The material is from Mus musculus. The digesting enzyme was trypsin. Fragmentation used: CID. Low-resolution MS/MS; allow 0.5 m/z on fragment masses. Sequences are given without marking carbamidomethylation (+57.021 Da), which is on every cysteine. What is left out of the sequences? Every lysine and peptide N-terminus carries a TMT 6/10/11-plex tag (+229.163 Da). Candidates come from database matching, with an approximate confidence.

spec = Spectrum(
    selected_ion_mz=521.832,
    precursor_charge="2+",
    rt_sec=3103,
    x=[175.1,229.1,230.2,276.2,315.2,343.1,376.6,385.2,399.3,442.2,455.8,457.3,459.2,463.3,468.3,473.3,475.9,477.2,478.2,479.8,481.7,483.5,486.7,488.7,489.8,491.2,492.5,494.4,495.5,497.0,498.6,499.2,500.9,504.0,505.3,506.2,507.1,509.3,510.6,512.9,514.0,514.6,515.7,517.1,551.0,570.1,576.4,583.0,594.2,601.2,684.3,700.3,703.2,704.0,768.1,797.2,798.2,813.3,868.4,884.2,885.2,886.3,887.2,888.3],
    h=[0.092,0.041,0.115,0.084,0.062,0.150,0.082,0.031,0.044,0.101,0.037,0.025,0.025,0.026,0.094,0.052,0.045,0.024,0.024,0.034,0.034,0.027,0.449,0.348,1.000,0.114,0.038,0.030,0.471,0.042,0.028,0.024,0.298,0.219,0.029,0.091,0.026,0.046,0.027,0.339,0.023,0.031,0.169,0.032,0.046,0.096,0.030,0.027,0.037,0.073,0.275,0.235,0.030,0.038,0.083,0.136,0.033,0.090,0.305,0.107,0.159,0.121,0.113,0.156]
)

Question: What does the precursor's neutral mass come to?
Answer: 1041.649 Da, where the mass equals 2 times (m/z − 1.00728).

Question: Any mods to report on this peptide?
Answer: No reportable modification.

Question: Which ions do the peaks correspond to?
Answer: 601.2 is y5 | 700.3 is y6 +V | 343.1 is b1 +L | 442.2 is b2 +V | 570.1 is b3 +Q | 684.3 is b4 +N | 868.4 is b6 +IA | 315.2 is a1 | 512.9 is precursor-H2O++

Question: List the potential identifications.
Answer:
  LVQNIAR | near certain

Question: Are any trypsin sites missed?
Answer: Zero.

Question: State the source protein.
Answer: Paired amphipathic helix protein Sin3b (Sin3b, Q62141), residues 826 to 832.

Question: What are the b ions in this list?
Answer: b1, b2, b3, b4 and b6.

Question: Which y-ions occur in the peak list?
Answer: y5 and y6.